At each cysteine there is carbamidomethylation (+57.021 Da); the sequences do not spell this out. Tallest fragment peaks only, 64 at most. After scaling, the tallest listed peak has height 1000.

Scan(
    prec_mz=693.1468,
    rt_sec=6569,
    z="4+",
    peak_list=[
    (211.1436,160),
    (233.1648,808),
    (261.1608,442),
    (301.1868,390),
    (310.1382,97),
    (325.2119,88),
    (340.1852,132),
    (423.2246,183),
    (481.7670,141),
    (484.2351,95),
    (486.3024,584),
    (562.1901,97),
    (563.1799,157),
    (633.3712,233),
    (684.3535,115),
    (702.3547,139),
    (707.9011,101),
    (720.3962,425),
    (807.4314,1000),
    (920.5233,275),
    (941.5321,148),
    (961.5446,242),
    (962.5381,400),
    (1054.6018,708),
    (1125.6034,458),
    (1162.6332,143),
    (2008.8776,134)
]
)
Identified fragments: 486.3024 y4+; 633.3712 y5+ +F; 720.3962 y6+ +S; 807.4314 y7+ +S; 920.5233 y8+ +L; 1162.6332 y10+ +EL; 941.5321 b9+; 1054.6018 b10+ +I; 484.2351 b5-H2O+; 211.1436 int. IP; 340.1852 int. PLE
Best hit: LSATELKPTIPLETIELLSSFPTLR
Probability correct: 90%
Molecular formula: C127H213N29O39
Error: +0.2 ppm
Share of listed intensity explained: 49%
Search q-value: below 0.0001
Taxon: Sordaria macrospora

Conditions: The sample was obtained from Sordaria macrospora. The digestion used trypsin.